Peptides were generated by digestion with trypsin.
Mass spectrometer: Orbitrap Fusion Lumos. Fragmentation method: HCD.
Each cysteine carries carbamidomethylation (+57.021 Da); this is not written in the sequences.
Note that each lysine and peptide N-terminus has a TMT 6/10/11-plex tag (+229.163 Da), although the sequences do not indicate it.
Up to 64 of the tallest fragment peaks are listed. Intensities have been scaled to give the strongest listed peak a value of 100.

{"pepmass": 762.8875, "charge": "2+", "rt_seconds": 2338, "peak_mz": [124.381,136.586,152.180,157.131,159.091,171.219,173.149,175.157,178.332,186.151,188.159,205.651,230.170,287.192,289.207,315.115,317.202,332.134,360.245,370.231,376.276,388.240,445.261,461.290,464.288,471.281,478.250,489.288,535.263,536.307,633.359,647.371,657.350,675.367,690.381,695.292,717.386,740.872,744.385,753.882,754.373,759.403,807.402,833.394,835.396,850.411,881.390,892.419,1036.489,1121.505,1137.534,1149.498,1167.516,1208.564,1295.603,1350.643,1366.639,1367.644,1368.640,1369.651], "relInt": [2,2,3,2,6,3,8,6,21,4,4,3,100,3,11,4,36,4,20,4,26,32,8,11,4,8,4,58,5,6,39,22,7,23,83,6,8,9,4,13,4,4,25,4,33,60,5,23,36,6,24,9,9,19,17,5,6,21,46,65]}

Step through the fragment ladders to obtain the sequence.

Charge 2+ and m/z 762.8875 put the neutral mass of the precursor at 1523.760 Da.

The y ladder begins at 19.018 (water plus a proton) and is read from the C-terminus:
y1 376.276: +357.258 = K(+229.16)
y2 536.307: +160.031 = C(+57.02)
y3 633.359: +97.052 = P
y4 690.381: +57.022 = G
y5 850.411: +160.030 = C(+57.02)
y6 1036.489: +186.078 = W
y7 1137.534: +101.045 = T
y8 1208.564: +71.030 = A
Interval from the last y ion to the full peptide (MH+): 316.20 = S with the terminal +229.16

b series, N-terminal end first, starting from the mass of a proton (1.007):
b1 317.202: +316.195 = S with the terminal +229.16
b2 388.240: +71.038 = A
b3 489.288: +101.048 = T
b4 675.367: +186.079 = W
b5 835.396: +160.029 = C(+57.02)
b6 892.419: +57.023 = G
b8 1149.498: +257.079 = a gap that fits C(+57.02) + P (order open)
The last b ion falls 357.26 short of MH+ minus water, which corresponds to K(+229.16)

The sequence assigned to this spectrum is SATWCGPCK, and its computed mass is 1523.763 Da.

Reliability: 0.99
Marked peaks: {"159.09": "imm. W", "230.17": "tag ion", "289.21": "a1", "317.20": "b1", "360.25": "a2", "370.23": "b2-H2O", "376.28": "y1", "388.24": "b2", "461.29": "a3", "471.28": "b3-H2O", "489.29": "b3", "536.31": "y2", "633.36": "y3", "647.37": "a4", "657.35": "b4-H2O", "675.37": "b4", "690.38": "y4", "753.88": "p-H2O++", "754.37": "p-NH3++", "807.40": "a5", "835.40": "b5", "850.41": "y5", "892.42": "b6", "1036.49": "y6", "1121.51": "a8", "1137.53": "y7", "1149.50": "b8", "1208.56": "y8"}